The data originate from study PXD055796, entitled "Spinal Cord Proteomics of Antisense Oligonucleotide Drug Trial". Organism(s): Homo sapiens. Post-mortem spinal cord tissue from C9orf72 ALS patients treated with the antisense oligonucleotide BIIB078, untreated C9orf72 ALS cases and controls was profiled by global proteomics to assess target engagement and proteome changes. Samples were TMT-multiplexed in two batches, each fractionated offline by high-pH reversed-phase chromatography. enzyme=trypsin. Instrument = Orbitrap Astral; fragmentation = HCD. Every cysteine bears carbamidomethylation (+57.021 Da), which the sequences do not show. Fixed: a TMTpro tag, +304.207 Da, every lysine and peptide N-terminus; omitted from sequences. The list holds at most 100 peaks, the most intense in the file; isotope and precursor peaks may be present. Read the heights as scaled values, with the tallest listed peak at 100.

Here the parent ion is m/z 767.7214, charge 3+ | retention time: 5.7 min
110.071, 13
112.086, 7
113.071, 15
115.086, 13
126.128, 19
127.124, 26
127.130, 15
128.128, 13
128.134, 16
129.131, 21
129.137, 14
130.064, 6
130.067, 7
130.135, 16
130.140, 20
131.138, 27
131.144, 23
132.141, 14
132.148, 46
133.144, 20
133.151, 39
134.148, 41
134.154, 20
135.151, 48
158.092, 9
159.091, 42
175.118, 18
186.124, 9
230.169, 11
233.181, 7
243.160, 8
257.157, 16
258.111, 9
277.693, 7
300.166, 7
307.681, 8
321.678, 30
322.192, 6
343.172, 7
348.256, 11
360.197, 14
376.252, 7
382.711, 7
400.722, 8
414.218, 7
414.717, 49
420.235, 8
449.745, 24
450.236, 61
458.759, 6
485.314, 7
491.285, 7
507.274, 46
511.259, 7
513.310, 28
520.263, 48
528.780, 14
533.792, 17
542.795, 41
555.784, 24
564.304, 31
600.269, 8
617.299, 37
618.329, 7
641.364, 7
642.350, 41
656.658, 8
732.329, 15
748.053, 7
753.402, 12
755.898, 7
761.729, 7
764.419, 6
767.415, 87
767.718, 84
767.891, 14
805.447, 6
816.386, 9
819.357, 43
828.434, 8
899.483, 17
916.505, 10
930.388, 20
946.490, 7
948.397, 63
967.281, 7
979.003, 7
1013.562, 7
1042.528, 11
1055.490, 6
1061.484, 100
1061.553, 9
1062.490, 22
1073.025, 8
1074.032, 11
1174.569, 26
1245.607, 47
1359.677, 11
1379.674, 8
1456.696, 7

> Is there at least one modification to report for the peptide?
Yes, specifically citrullination on R6.

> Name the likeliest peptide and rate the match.
#1 AHEWAR(+0.98)AIIESDQEQGR	highly likely, 90%

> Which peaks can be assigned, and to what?
imm. H (110.071) | imm. R-NH3 (112.086) | reporter ion (126.128) | reporter ion (127.124) | reporter ion (127.130) | reporter ion (128.128) | reporter ion (128.134) | reporter ion (129.131) | reporter ion (129.137) | reporter ion (130.135) | reporter ion (130.140) | reporter ion (131.138) | reporter ion (131.144) | reporter ion (132.141) | reporter ion (132.148) | reporter ion (133.144) | reporter ion (133.151) | reporter ion (134.148) | reporter ion (134.154) | reporter ion (135.151) | y1-NH3+ (158.092) | imm. W (159.091) | y1+ (175.118) | b2++ (257.157) | internal AR(+0.98)A (300.166) | b3++ (321.678) | y3-NH3+ (343.172) | a1+ (348.256) | y3+ (360.197) | b1+ (376.252) | b4++ (414.717) | b5++ (450.236) | a2+ (485.314) | b2+ (513.310) | b6-NH3++ (520.263) | b6++ (528.780) | b7-NH3++ (555.784) | b7++ (564.304) | y5-NH3+ (600.269) | y5+ (617.299) | b3+ (642.350) | y6+ (732.329) | precursor-H2O+++ (761.729) | precursor+++ (767.718) | y7+ (819.357) | b4+ (828.434) | b5+ (899.483) | y8-H2O+ (930.388) | y8+ (948.397) | b16-NH3++ (1055.490) | y9+ (1061.484) | y9+ iso1 (1062.490) | y10+ (1174.569) | y11+ (1245.607) | y13-NH3+ (1456.696)

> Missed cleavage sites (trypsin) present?
No missed cleavages.